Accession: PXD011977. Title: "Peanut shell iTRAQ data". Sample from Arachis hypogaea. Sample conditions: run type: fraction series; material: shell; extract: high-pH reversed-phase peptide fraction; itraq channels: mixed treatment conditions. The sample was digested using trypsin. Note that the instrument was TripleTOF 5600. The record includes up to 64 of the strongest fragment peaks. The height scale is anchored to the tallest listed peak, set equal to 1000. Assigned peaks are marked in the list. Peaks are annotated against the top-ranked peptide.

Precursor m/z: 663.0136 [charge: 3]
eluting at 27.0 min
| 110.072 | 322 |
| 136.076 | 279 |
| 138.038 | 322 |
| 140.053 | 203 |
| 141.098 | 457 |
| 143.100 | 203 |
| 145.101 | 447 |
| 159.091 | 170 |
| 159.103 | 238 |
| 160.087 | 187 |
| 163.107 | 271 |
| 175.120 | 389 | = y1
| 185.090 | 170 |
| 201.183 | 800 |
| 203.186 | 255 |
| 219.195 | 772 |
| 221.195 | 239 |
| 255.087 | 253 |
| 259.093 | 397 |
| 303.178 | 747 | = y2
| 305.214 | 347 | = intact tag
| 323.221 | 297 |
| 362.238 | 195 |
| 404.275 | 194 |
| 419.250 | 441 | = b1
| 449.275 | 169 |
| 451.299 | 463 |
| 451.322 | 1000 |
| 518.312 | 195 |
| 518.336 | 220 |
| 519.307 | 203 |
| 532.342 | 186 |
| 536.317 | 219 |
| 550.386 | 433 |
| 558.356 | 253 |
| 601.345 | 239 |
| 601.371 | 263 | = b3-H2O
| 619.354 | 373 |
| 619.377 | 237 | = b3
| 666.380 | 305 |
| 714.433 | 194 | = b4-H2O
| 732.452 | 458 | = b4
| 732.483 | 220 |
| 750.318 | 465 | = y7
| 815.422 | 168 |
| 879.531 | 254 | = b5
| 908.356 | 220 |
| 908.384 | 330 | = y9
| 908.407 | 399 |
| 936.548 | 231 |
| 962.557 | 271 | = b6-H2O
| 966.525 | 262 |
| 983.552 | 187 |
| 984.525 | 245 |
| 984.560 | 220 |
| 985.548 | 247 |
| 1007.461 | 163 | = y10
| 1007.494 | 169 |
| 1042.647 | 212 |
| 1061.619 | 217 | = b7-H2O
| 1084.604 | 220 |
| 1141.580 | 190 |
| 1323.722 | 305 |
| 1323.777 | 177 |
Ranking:
- (itraq8)-NVTIFTVGTGGMSDQR (high, 99%)
Modified residues: an iTRAQ 8-plex tag on the N-terminus
Chemical formula: C77[13C]7H139N24[15N]O28S
Precursor error: +2.1 ppm
Explained intensity: 25%
Bonds covered: 9 of 15
Observed mass: 1986.019 Da